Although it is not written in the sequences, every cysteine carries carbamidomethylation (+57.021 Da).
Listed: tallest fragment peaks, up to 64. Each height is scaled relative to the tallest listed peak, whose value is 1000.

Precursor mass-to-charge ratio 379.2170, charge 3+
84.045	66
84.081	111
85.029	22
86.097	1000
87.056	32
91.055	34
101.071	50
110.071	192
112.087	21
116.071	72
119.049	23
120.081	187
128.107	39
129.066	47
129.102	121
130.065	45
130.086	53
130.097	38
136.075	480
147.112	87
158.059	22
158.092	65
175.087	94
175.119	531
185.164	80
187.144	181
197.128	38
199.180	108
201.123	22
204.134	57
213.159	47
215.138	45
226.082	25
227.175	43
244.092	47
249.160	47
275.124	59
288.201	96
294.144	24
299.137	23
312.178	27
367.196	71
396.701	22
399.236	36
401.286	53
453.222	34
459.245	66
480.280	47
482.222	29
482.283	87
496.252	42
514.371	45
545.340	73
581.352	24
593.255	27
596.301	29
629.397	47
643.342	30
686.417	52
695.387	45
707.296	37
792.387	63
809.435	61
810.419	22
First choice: VLLLSQDYGK
Reliability: 98%
Modified residues: none
Calculated mass: 1134.6285 Da
Explained intensity: 43%
Bond coverage: 5 of 9
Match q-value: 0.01
From protein: Spectrin beta chain, non-erythrocytic 1 (Sptbn1, Q62261)
Neutral mass: 1134.629 Da
Residues whose order the peaks leave open: V1-L2, L3-Q6
Ions assigned: 147.112 [y1]; 204.134 [y2]; 367.196 [y3]; 482.222 [y4]; 213.159 [b2]; 129.102 [y1-H2O]; 130.086 [y1-NH3]; 593.255 [y5-NH3]; 792.387 [y7-H2O]; 396.701 [y7-H2O²⁺]; 185.164 [a2]; 84.045 [imm(Q-NH3)]; 84.081 [imm(K-NH3)]; 86.097 [imm(L/I)]; 101.071 [imm(Q)]; 136.075 [imm(Y)]

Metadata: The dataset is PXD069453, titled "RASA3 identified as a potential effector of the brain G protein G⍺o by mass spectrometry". The sample analysed here came from Mus musculus. Conditions of this sample: material: whole brain lysate immunoprecipitate; treatment: anti-Gαo IP, GTPγS; dose: 100 µM nucleotide; extract: gel plug in-gel tryptic digest. Protease used: trypsin. The mass spectrometer used for acquisition was Q Exactive Plus.